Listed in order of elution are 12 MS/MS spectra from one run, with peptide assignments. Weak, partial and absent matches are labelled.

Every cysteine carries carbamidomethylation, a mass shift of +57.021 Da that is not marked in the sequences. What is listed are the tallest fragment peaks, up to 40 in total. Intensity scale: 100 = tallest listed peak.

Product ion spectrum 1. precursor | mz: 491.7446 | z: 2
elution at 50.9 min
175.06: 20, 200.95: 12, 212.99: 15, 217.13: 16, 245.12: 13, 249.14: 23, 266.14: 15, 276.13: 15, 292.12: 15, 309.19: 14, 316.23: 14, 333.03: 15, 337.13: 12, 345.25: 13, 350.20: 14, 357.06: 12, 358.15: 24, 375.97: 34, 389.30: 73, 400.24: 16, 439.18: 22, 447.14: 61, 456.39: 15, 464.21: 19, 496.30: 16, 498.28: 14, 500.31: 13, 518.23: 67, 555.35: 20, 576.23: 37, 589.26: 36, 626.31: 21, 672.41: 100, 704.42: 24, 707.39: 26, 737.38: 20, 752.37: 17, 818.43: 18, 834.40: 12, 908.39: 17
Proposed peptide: ETYAELEK
How sure: 0.98
Protein: Hypothetical_protein_conserved (CGC20_22840, A0A3Q8IKU7)
Fragment ions:
* 276.13 = y2
* 389.30 = y3
* 518.23 = y4
* 589.26 = y5
* 752.37 = y6
* 707.39 = b6
* 212.99 = b2-H2O
* 447.14 = b4-H2O
* 576.23 = b5-H2O
* 818.43 = b7-H2O

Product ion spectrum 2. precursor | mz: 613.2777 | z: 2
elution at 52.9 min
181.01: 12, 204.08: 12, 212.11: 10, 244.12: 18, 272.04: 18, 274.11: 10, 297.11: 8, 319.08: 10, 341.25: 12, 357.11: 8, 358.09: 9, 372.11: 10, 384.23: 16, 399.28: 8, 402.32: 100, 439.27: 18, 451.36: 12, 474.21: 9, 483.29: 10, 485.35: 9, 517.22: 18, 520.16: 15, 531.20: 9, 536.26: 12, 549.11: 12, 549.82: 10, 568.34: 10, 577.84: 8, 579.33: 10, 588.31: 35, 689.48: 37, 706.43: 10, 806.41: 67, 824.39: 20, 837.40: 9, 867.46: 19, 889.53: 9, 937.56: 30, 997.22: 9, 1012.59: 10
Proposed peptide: QCTFTADPTGK
How sure: 0.90
Fragment ions:
* 204.08 = y2
* 402.32 = y4
* 517.22 = y5
* 588.31 = y6
* 689.48 = y7
* 937.56 = y9
* 824.39 = b7
* 272.04 = b2-NH3
* 372.11 = b3-H2O
* 520.16 = b4-NH3
* 806.41 = b7-H2O

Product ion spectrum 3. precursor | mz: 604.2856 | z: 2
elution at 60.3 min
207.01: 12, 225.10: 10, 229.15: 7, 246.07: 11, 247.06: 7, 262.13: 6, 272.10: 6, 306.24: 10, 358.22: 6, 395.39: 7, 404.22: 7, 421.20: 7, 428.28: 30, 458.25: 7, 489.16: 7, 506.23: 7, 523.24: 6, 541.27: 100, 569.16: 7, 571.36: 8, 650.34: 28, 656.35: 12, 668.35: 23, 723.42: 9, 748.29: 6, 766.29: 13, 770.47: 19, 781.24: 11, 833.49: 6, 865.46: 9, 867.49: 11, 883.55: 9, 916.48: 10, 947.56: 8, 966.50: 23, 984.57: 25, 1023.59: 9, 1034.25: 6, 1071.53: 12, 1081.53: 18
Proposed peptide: LASAVTEDDMR
How sure: 0.90
Fragment ions:
* 306.24 = y2
* 421.20 = y3
* 766.29 = y6
* 865.46 = y7
* 1023.59 = y9
* 272.10 = b3
* 404.22 = y3-NH3
* 748.29 = y6-H2O

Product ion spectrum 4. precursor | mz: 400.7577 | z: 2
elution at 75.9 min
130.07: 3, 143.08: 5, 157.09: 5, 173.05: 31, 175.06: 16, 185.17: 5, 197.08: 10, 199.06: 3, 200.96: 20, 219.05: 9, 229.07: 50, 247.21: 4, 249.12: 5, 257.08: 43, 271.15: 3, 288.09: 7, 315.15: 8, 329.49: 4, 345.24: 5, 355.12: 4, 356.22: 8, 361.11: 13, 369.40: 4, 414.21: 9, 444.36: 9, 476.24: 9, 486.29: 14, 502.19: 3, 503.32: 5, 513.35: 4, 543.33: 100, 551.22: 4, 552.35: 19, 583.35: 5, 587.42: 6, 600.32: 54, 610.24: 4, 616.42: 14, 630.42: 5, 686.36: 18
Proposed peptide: SLNVVLR
How sure: 0.85
Could also be: another sequence or form, probability 0.15
Fragment ions:
* 175.06 = y1
* 288.09 = y2
* 486.29 = y4
* 600.32 = y5
* 200.96 = b2
* 315.15 = b3
* 414.21 = b4
* 513.35 = b5
* 157.09 = y1-H2O
* 271.15 = y2-NH3
* 583.35 = y5-NH3
* 173.05 = a2

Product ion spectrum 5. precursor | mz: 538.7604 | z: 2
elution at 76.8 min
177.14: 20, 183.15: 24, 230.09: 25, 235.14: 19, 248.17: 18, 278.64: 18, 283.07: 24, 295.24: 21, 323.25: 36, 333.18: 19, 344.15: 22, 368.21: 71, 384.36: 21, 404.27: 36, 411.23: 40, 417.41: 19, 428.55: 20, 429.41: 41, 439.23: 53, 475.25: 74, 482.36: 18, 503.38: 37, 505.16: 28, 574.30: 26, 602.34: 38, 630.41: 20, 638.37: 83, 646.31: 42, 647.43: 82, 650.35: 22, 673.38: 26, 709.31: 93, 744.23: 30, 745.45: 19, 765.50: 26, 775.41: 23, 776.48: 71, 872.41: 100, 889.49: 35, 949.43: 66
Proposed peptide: GFYAYAAEGK
How sure: 0.98
Fragment ions:
* 333.18 = y3
* 404.27 = y4
* 475.25 = y5
* 638.37 = y6
* 709.31 = y7
* 872.41 = y8
* 368.21 = b3
* 439.23 = b4
* 602.34 = b5
* 673.38 = b6
* 744.23 = b7
* 177.14 = a2
* 411.23 = a4
* 574.30 = a5

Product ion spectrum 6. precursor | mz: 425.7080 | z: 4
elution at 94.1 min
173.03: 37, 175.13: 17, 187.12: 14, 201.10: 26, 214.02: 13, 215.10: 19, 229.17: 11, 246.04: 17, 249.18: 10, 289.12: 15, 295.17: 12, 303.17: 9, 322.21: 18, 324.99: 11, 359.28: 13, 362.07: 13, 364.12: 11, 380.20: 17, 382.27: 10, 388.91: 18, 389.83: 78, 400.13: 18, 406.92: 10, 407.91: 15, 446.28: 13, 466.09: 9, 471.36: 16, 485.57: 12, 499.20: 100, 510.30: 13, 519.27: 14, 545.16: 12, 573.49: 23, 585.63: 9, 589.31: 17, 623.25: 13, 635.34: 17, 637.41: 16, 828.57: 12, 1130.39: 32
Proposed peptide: ALKWAMGSGDNHEGAR
How sure: 0.65
Could also be: another sequence or form, probability 0.35
Fragment ions:
* 175.13 = y1
* 246.04 = y2
* 303.17 = y3
* 1130.39 = y11
* 499.20 = b4
* 295.17 = b3-H2O

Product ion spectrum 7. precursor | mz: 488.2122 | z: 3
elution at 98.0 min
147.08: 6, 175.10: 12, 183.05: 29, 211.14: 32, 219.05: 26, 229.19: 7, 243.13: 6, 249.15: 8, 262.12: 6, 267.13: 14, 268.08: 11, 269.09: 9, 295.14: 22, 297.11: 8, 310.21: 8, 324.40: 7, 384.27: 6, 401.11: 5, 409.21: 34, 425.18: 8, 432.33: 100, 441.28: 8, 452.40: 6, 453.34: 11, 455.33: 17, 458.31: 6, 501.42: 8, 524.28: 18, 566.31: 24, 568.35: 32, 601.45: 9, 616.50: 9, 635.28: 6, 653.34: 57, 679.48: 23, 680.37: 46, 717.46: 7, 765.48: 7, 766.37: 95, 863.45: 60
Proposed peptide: unidentified

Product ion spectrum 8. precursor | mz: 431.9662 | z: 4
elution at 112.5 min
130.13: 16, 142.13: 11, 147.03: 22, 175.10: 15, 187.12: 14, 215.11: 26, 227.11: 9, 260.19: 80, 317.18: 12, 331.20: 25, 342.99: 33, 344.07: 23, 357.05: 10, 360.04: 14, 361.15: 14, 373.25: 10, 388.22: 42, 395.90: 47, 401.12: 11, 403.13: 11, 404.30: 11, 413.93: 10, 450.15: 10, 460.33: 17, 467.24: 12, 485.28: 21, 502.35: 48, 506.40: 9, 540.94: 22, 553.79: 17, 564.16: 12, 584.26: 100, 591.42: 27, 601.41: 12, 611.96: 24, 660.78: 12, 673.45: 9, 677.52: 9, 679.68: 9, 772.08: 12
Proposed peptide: no reliable match

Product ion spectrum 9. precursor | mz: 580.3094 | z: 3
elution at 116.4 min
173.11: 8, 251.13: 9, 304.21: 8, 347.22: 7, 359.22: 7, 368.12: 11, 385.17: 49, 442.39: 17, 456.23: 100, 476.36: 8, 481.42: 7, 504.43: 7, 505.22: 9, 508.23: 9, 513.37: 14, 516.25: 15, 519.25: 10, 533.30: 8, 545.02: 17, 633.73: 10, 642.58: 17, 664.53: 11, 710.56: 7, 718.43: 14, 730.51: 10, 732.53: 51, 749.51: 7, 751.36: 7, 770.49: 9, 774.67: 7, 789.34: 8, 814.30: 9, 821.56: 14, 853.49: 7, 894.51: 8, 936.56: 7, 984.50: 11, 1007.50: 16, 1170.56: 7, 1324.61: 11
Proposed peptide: WAVHAQQDAYLAPIR
How sure: 0.95
Fragment ions:
* 385.17 = y3
* 456.23 = y4
* 732.53 = y6
* 347.22 = b6++
* 821.56 = b7
* 936.56 = b8
* 1007.50 = b9
* 504.43 = b9++
* 1170.56 = b10
* 642.58 = b11++
* 368.12 = y3-NH3
* 476.36 = b4-H2O
* 633.73 = b11-H2O++ or b11-NH3++

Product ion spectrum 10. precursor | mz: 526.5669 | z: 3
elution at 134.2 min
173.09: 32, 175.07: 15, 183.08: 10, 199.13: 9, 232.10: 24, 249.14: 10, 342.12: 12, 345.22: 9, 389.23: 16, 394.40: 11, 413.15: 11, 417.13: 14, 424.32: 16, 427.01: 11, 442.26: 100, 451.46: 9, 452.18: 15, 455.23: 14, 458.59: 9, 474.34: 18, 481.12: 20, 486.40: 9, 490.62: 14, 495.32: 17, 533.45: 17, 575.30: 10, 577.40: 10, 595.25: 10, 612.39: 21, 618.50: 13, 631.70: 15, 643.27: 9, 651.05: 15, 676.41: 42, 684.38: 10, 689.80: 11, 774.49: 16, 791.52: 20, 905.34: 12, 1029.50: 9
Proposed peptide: unknown

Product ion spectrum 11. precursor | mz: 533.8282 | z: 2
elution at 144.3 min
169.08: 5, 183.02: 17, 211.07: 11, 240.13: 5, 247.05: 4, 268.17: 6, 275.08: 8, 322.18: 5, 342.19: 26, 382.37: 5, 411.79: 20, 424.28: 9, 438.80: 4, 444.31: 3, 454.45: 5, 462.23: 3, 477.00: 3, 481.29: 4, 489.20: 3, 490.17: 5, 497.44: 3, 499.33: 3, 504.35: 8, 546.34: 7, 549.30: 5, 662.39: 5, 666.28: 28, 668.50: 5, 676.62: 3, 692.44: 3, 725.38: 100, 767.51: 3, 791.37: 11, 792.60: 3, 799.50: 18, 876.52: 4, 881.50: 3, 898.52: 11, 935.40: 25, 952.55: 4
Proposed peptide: unidentified

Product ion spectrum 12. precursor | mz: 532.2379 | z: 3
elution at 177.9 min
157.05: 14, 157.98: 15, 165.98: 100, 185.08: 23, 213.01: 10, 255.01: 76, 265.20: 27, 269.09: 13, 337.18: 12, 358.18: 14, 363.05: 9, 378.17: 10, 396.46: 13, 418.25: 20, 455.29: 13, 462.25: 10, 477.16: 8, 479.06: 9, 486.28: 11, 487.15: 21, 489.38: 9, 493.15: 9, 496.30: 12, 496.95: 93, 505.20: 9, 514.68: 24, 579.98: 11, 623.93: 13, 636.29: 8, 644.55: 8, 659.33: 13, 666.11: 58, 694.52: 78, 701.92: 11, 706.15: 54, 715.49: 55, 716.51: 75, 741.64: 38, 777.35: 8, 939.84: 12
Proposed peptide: unassigned

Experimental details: Sampled organism(s): Leishmania donovani. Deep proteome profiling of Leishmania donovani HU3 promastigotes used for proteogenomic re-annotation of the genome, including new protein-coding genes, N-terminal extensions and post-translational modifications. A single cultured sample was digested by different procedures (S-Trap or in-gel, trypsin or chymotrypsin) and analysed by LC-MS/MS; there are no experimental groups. Mid-log promastigotes lysed in SDS/urea buffer; S-Trap trypsin digestion or short-run SDS-PAGE in-gel digestion with trypsin or chymotrypsin; C18 desalting; nanoLC (180 min gradient, C18) on LTQ-Orbitrap Velos Pro, top-20 DDA with dynamic exclusion. The protease used was trypsin. Run on LTQ Orbitrap Velos. MS2 resolution: low (0.5 m/z tolerance).